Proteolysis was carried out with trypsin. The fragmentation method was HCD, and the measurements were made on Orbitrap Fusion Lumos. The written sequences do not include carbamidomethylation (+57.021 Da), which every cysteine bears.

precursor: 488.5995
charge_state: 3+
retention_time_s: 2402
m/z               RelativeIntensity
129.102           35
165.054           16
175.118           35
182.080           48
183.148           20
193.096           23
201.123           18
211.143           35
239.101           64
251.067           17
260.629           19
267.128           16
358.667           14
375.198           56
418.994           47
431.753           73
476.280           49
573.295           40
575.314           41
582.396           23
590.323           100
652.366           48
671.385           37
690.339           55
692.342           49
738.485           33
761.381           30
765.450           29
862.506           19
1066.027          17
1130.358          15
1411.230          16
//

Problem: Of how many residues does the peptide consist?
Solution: The peptide has 13 residues.

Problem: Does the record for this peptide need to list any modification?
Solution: No, none to report.

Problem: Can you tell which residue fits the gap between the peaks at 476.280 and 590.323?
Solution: For a gap of 114.043, the match is asparagine (N), with residue mass 114.043.

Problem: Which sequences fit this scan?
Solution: AKLDFDALNSTIR
Certainty: 0.99

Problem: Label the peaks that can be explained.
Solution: 175.118 [y1] | 476.280 [y4] | 573.295 [y5-NH3] | 575.314 [b5] | 590.323 [y5] | 690.339 [b6] | 761.381 [b7]

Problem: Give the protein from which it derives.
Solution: Coproheme decarboxylase (chdC, A0QW25), residues 2 to 14.